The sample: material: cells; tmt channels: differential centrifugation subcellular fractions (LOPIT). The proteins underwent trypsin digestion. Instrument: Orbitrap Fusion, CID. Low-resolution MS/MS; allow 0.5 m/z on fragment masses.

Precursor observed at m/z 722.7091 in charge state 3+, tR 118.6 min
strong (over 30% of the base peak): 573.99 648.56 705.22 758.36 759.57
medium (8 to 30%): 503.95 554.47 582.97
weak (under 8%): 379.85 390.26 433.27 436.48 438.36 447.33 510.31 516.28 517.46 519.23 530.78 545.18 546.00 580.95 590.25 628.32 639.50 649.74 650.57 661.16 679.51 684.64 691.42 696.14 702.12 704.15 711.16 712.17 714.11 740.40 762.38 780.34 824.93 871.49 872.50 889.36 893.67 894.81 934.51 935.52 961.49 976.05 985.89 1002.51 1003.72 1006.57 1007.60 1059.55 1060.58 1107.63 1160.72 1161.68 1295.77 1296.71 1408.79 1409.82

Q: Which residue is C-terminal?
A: That is arginine (R).

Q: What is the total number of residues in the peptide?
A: 19 residues in total.

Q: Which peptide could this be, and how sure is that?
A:
#1 (+229.16)-TTTC(+57.02)SILTGMIPAAEGSAR (firm)

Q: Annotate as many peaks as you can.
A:
| m/z | ion |
|---|---|
| 379.85 | y8²⁺ |
| 390.26 | y4 |
| 436.48 | y9²⁺ |
| 503.95 | b7²⁺ |
| 519.23 | y5 |
| 554.47 | b8²⁺ |
| 573.99 | b9-H2O²⁺ |
| 580.95 | y12²⁺ |
| 582.97 | b9²⁺ |
| 590.25 | y6 |
| 639.50 | b10-H2O²⁺ |
| 648.56 | b10²⁺ |
| 705.22 | b11²⁺ |
| 758.36 | y8 |
| 871.49 | y9 |
| 872.50 | y9 iso1 |
| 1002.51 | y10 |
| 1006.57 | b7 |
| 1007.60 | b7 iso1 |
| 1059.55 | y11 |
| 1160.72 | y12 |
| 1161.68 | y12 iso1 |
| 1408.79 | b11 |
| 1409.82 | b11 iso1 |